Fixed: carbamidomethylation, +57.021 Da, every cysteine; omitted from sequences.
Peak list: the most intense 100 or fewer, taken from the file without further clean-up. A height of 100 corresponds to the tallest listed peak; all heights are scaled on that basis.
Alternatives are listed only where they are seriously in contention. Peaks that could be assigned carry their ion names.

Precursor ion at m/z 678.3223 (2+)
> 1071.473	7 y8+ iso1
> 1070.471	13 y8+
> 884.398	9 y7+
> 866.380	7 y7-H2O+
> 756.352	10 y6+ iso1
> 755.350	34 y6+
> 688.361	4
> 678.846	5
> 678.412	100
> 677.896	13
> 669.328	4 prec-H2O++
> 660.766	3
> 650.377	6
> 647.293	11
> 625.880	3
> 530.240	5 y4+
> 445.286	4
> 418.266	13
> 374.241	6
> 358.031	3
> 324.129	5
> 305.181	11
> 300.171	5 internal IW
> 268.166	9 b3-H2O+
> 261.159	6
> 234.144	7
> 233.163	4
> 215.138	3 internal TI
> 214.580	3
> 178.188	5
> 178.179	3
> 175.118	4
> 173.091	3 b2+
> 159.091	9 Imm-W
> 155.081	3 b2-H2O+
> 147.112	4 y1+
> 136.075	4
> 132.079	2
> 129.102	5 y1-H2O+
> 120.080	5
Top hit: ATIWEPQHMDK (confident, 99%)
PTMs: none
Mass error: -2.9 ppm
Share of listed intensity explained: 36%
Bond coverage: 6 of 10

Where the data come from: Origin (species): Homo sapiens. Proteins were subjected to digestion with trypsin. The instrument was Orbitrap Fusion Lumos.